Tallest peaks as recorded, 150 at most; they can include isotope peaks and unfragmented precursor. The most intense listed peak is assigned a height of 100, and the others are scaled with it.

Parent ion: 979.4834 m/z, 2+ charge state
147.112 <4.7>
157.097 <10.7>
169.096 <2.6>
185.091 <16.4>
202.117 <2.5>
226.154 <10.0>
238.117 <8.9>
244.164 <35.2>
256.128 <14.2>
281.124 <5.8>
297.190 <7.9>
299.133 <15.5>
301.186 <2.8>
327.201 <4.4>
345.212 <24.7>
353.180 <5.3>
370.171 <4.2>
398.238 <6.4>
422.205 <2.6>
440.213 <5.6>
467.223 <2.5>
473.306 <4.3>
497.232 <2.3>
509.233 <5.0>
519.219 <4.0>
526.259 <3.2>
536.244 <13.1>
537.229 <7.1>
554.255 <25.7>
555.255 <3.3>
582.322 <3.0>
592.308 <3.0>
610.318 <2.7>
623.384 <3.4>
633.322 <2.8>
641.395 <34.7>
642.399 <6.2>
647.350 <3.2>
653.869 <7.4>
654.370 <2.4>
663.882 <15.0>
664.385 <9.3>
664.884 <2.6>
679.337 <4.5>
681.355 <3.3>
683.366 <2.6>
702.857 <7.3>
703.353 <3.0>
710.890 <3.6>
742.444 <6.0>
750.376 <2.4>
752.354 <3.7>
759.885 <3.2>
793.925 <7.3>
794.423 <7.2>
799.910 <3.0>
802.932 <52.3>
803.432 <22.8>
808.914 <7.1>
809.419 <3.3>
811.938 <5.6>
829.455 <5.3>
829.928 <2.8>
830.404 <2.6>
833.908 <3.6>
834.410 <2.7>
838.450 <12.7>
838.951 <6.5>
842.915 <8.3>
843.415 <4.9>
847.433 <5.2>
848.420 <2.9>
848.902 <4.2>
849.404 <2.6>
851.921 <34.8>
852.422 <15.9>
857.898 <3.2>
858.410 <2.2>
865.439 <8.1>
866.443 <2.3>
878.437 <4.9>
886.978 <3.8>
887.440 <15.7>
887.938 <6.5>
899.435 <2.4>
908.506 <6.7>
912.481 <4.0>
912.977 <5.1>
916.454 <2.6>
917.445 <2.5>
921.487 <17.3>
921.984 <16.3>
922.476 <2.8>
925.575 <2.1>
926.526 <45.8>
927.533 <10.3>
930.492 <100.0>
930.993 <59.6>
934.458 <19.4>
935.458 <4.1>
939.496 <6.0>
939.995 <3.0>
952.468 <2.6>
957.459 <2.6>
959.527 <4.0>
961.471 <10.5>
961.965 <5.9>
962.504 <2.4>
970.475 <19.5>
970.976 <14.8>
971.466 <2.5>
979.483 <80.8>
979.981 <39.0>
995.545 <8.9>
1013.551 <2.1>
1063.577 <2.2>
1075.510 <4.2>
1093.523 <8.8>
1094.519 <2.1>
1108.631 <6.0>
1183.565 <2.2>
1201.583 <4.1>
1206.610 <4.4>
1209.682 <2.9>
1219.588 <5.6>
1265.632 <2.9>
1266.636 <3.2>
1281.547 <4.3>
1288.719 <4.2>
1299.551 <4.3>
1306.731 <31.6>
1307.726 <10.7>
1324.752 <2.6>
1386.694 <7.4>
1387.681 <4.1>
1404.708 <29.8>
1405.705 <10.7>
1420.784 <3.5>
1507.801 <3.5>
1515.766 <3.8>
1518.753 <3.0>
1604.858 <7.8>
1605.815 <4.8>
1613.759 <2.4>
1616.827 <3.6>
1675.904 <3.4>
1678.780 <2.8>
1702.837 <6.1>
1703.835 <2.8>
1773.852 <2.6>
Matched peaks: y1 (147.112); a2 (157.097); int. PA (169.096); b2 (185.091); y2-H2O (226.154); b3-H2O (238.117); y2 (244.164); b3 (256.128); int. PSN-H2O (281.124); int. PAK (297.190); int. PSN (299.133); int. AKT (301.186); y3-H2O (327.201); y3 (345.212); b4 (353.180); int. APSN (370.171); int. TPAK (398.238); b5-H2O (422.205); b5 (440.213); int. PAPSN (467.223); y4 (473.306); int. PSNPT (497.232); a6 (526.259); b6-H2O (536.244); b6-NH3 (537.229); b6 (554.255); b6 iso1 (555.255); int. PSTPAK (582.322); int. PSNPTL (610.318); y6-H2O (623.384); y6 (641.395); y6 iso1 (642.399); y13-H3PO4++ (653.869); y13-H3PO4++ iso1 (654.370); y13++ (702.857); y13++ iso1 (703.353); y14-H3PO4++ (710.890); y7 (742.444); b8 (752.354); y14++ (759.885); y16-H3PO4++ (802.932); y16-H3PO4++ iso1 (803.432); b17-H3PO4++ (808.914); b17-H3PO4++ iso1 (809.419); y17-H3PO4++ (838.450); y17-H3PO4++ iso1 (838.951); y16-H2O++ (842.915); y16-H2O++ iso1 (843.415); b9-H2O (847.433); b17-H2O++ (848.902); b17-H2O++ iso1 (849.404); y16++ (851.921); y16++ iso1 (852.422); b17++ (857.898); b17++ iso1 (858.410); b9 (865.439); b9 iso1 (866.443); y17-H2O++ (878.437); y18-H3PO4++ (886.978); y17++ (887.440); y17++ iso1 (887.938); y9 (926.526); y9 iso1 (927.533); prec-H3PO4++ (930.492); prec-H3PO4++ iso1 (930.993); b10-H3PO4 (934.458); b10-H3PO4 iso1 (935.458); prec-H2O++ (970.475); prec-H2O++ iso1 (970.976); prec-H2O++ iso2 (971.466); prec++ (979.483); prec++ iso1 (979.981); y10-H3PO4 (995.545); y10-H2O (1075.510); y10 (1093.523); y10 iso1 (1094.519); y11-H3PO4 (1108.631); y11 (1206.610); y12-H3PO4 (1209.682); b13-H3PO4 (1219.588); b13-H2O (1299.551); y13-H3PO4 (1306.731); y13-H3PO4 iso1 (1307.726); y13-H2O (1386.694); b15-H3PO4 (1387.681); y13 (1404.708); y13 iso1 (1405.705); y14-H3PO4 (1420.784); y15-H3PO4 (1507.801); b16-H3PO4 (1515.766); y14 (1518.753); y16-H3PO4 (1604.858); b16 (1613.759); b17-H3PO4 (1616.827); y17-H3PO4 (1675.904); y16 (1702.837); y16 iso1 (1703.835)
Peptide: SPAPSNPTLS(+79.97)PSTPAKTPK
Estimated confidence: 0.99
Next best: -
Modified residues: phosphorylation on S10
Precursor mass error: -1.8 ppm
Matched intensity: 83%
Backbone bonds with an ion: 14 of 18

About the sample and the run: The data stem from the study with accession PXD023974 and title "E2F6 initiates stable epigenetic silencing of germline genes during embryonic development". Organism(s): Mus musculus. Conditions of this sample: strain: E14TG2a embryonic stem cells; material: nuclear extract; genotype: 3xHA-E2F6 expressing; treatment: anti-HA immunoprecipitation. MS used: Q Exactive Plus.